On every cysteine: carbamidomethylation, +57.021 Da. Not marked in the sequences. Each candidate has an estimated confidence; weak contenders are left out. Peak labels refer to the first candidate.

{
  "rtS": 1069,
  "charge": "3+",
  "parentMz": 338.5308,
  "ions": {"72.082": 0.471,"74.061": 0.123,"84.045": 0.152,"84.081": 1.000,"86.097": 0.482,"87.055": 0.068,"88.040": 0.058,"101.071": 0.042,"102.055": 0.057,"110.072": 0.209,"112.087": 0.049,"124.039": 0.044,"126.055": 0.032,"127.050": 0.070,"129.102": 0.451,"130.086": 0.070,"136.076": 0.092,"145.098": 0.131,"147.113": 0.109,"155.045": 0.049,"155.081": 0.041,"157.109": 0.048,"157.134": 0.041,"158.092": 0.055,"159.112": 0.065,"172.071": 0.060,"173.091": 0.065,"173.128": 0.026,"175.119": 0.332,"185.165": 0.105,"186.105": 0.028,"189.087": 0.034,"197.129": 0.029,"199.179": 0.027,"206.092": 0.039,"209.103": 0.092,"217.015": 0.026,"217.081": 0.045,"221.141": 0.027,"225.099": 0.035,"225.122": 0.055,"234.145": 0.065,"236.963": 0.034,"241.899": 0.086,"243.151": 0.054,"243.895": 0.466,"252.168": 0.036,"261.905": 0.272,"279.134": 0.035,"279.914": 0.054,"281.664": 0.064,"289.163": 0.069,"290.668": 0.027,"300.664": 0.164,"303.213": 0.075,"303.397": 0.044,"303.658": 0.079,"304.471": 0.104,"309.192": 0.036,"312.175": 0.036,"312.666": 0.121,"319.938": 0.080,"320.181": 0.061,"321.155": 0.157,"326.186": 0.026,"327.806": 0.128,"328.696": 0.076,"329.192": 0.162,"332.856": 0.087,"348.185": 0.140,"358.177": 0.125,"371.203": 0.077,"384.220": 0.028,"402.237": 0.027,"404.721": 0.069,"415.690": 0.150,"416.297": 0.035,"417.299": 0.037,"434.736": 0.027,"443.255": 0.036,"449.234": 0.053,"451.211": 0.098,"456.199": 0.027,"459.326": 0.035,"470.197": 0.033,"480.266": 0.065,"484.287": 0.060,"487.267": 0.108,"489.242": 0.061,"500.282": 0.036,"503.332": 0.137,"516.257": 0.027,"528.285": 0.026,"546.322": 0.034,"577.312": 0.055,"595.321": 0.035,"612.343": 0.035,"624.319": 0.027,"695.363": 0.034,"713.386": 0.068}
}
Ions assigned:
y1+ +K	147.113
y1++	74.061
y2+ +S	234.145
y3+ +H	371.203
y3++	186.105
y4+ +L	484.287
y5+ +Q	612.343
y6+ +T	713.386
b4+	402.237
y1-H2O+	129.102
y1-NH3+	130.086
y5-NH3+	595.321
y8-NH3++	434.736
b4-H2O+	384.220
p-NH3+++	332.856
immonium Q-NH3	84.045
immonium K-NH3	84.081
immonium L/I	86.097
immonium Q	101.071
immonium H	110.072
Ranked matches:
#1 KTATQLHSK (prob. 0.99)
Mods: none
Calculated monoisotopic mass: 1012.5665 Da
Error: +4.0 ppm
Matched intensity: 33%
Cleavages seen: 6 of 8
Observed mass: 1012.571 Da

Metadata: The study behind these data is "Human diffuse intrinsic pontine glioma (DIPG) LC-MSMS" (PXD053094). The sample was prepared from Homo sapiens. Conditions of this sample: material: anti-Flag immunoprecipitate from whole-cell lysate; extract: Flag affinity pull-down, SDS-PAGE gel bands. Digest: trypsin. The measurements used Q Exactive HF as the mass spectrometer and HCD for fragmentation.